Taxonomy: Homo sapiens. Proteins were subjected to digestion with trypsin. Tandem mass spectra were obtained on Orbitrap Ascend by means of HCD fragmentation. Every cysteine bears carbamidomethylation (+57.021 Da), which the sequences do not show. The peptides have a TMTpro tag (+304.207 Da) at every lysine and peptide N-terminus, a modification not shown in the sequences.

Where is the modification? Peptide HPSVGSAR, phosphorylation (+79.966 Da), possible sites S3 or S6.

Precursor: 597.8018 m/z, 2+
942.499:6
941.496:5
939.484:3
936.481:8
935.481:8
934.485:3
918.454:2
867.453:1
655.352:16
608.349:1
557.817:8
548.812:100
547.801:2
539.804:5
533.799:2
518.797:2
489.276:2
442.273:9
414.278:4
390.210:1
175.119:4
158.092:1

Agreement with y4 at 390.210 and y5 at 489.276 is found for S3 but not for S6. The position is S3, as in HPS(ph)VGSAR.

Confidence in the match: confident
Peak assignments: 175.119 is y1; 390.210 is y4; 489.276 is y5; 442.273 is b1; 158.092 is y1-NH3; 655.352 is y7-H3PO4; 608.349 is b3-H3PO4; 414.278 is a1; 548.812 is parent-H3PO4++